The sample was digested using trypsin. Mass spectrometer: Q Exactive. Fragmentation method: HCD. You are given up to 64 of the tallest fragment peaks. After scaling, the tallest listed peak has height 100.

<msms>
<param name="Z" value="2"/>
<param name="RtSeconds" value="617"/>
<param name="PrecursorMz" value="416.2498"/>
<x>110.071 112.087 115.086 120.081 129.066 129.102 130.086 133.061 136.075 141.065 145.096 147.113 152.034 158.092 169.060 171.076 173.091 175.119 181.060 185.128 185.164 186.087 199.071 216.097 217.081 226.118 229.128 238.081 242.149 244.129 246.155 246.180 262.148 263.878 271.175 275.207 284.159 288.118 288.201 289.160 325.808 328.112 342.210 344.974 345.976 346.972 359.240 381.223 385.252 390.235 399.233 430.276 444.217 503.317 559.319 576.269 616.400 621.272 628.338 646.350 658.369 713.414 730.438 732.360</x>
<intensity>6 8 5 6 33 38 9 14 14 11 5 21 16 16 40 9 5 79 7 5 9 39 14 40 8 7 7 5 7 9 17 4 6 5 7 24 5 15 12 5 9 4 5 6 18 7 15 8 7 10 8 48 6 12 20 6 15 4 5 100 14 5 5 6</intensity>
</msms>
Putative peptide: TNIIDKK - 50%; or TNILDKK - 50%
The sequence fits with Ile and with Leu.
Peaks accounted for for the first candidate:
147.113  y1
275.207  y2
390.235  y3
503.317  y4
616.400  y5
730.438  y6
216.097  b2
129.102  y1-H2O
130.086  y1-NH3
713.414  y6-NH3
199.071  b2-NH3